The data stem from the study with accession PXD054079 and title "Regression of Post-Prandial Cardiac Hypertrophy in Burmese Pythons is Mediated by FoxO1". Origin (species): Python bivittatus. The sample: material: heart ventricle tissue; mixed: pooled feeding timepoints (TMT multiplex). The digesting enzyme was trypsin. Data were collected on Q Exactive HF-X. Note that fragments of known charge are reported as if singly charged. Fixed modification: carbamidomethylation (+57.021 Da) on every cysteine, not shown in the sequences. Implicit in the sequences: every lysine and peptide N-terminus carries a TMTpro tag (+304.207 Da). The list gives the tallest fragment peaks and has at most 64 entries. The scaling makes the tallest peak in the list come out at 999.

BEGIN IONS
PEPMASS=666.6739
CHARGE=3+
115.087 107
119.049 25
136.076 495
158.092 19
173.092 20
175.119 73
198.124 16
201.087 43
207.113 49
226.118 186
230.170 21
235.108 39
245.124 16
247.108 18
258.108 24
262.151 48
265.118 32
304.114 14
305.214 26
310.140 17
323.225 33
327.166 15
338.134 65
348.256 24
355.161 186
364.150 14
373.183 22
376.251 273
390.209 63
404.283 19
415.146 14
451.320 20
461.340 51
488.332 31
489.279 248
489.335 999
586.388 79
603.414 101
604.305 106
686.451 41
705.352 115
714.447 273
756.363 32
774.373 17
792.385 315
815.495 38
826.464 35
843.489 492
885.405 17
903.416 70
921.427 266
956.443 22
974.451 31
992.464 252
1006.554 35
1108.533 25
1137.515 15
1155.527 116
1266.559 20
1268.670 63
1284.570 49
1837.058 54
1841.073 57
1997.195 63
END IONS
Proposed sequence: ALPQEYAESTDVQSR (near certain, 99%)
Modifications: only the fixed ones | Formula: C79[13C]7H137N21[15N]2O31 | Theoretical neutral mass: 1997.0026 Da | Matched intensity: 86% | Bonds covered: 14 of 14 | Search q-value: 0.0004 | Source protein: Spectrin beta chain (LOC103066834, A0A9F2N7W4) | Location: 809-823 | Precursor neutral mass: 1997.000 Da | Order not fixed by the main ion series: none
Peak assignments: imm(Y) 136.076, y1-NH3 158.092, int(AE-CO) 173.092, y1 175.119, int(PQ-CO) 198.124, int(AE) 201.087, int(YA-CO) 207.113, int(PQ) 226.118, int(YA) 235.108, y2-NH3 245.124, int(QE) 258.108, y2 262.151, int(STD) 304.114, tag ion 305.214, a1 348.256, int(PQE) 355.161, int(EYA) 364.150, y3-NH3 373.183, b1 376.251, y3 390.209, a2 461.340, y4 489.279, b2 489.335, b3 586.388, y5 604.305, a4 686.451, y6 705.352, b4 714.447, y7-H2O 774.373, y7 792.385, a5 815.495, b5-NH3 826.464, b5 843.489, y8-H2O 903.416, y8 921.427, y9-H2O 974.451, y9 992.464, b6 1006.554, y10-H2O 1137.515, y10 1155.527, y11-H2O 1266.559, y11 1284.570